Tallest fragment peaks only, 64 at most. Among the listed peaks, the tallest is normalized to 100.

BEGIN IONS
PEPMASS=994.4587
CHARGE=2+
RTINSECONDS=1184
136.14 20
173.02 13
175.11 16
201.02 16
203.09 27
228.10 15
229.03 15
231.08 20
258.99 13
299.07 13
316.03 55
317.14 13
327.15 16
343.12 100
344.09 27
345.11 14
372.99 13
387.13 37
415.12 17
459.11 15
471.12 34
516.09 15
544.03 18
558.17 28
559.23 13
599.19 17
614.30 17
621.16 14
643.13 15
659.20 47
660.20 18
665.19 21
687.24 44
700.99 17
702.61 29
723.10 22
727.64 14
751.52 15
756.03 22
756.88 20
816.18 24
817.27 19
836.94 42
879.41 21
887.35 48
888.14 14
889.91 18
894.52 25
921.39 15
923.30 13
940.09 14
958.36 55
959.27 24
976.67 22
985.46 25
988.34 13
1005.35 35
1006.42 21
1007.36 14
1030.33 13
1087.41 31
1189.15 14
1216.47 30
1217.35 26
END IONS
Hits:
1) AEDVEDIEEAAEESKPAR 99%
Modified residues: none | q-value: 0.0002 | Protein match: Recombination repair protein 1 (Rrp1, P27864) | Organism: Drosophila melanogaster
Fragment matches:
173.02 → a2
175.11 → y1
201.02 → b2
228.10 → y2-H2O
229.03 → y2-NH3
316.03 → b3
343.12 → y3
387.13 → a4
415.12 → b4
471.12 → y4
516.09 → a5
544.03 → b5
558.17 → y5
559.23 → y5 iso1
659.20 → b6
660.20 → b6 iso1
665.19 → y12²⁺
687.24 → y6
816.18 → y7
836.94 → y15²⁺
887.35 → y8
894.52 → y16²⁺
958.36 → y9
959.27 → y9 iso1
985.46 → parent-H2O²⁺
1030.33 → b9
1087.41 → y10
1216.47 → y11
1217.35 → y11 iso1

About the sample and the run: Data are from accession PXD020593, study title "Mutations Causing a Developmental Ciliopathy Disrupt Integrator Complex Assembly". The study covers Drosophila melanogaster and Homo sapiens. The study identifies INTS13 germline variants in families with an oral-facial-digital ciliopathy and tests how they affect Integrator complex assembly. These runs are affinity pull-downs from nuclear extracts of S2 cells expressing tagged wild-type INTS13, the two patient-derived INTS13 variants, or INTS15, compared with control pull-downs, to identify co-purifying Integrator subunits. The enzyme used for digestion was trypsin. The mass spectrometer used for acquisition was Orbitrap Fusion. Fragments were measured at unit resolution, so match them within 0.5 m/z.